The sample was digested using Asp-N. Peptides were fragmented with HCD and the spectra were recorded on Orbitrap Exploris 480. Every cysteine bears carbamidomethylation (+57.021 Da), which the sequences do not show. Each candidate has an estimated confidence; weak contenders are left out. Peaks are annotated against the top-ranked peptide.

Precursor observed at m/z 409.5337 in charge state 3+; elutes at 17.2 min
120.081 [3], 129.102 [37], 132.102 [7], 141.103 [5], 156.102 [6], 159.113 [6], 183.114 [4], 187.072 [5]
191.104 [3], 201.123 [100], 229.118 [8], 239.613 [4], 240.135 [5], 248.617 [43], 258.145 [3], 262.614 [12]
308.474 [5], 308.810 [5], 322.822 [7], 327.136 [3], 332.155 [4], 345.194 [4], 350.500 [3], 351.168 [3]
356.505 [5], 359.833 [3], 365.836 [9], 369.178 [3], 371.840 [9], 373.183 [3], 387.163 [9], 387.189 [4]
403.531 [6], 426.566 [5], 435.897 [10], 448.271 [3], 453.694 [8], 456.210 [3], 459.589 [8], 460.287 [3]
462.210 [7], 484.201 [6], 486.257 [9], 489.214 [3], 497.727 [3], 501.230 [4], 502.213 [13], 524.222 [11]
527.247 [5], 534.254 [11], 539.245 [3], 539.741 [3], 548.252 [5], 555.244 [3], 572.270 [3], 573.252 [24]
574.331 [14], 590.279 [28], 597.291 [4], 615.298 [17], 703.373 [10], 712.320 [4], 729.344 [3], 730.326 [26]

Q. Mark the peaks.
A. 132.102 y1, 460.287 y4, 574.331 y5, 703.373 y6, 387.163 b3, 524.222 b4, 262.614 b4++, 327.136 b5++, 462.210 b7++, 497.727 b8++, 548.252 b9++, 453.694 b7-NH3++, 489.214 b8-NH3++, 539.245 b9-H2O++, 539.741 b9-NH3++, 403.531 precursor-H2O+++

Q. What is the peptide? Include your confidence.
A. DRDHENRATI (0.99)

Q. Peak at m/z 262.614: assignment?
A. The signal at m/z 262.614 is annotated b4++: the first 4 residues (DRDH), charge 2+.

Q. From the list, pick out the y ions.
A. y1, y4, y5 and y6.

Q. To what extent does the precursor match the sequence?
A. -0.6 ppm, based on a calculated m/z of 409.5339.